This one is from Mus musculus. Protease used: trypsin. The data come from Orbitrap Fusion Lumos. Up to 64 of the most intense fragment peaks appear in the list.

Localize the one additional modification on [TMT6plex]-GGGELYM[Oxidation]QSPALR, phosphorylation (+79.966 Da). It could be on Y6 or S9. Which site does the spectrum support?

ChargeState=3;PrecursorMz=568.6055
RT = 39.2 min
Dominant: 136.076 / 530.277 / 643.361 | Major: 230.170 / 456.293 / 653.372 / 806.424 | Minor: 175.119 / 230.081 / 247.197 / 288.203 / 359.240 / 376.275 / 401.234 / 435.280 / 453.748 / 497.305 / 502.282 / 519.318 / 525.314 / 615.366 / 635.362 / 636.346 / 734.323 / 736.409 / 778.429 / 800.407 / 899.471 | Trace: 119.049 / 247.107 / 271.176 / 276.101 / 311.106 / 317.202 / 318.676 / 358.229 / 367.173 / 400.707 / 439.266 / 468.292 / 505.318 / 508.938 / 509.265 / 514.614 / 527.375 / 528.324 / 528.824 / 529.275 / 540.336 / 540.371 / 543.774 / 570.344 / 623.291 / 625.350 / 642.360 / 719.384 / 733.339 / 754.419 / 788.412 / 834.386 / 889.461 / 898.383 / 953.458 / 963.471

The fragment evidence, y5 at 623.291, b6 at 806.424 and y7 at 898.383, agrees with S9 but not with Y6. The site of modification is S9; the peptide is [TMT6plex]-GGGELYM[Oxidation]QS[Phospho]PALR.

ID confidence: firm
Fragment matches: 175.119 (y1); 288.203 (y2); 359.240 (y3); 456.293 (y4); 623.291 (y5); 898.383 (y7); 401.234 (b3); 530.277 (b4); 643.361 (b5); 806.424 (b6); 953.458 (b7); 271.176 (y2-NH3); 439.266 (y4-NH3); 525.314 (y5-H3PO4); 653.372 (y6-H3PO4); 733.339 (y6-H2O); 734.323 (y6-NH3); 367.173 (y6-H2O++); 800.407 (y7-H3PO4); 834.386 (y7-CH4SO); 400.707 (y7-H3PO4++); 963.471 (y8-H3PO4); 625.350 (b5-H2O); 788.412 (b6-H2O); 889.461 (b7-CH4SO); 502.282 (a4); 615.366 (a5); 778.429 (a6); 276.101 (internal-M[Oxidation]Q); 311.106 (internal-YM[Oxidation]); 136.076 (Imm-Y); 230.170 (tag ion)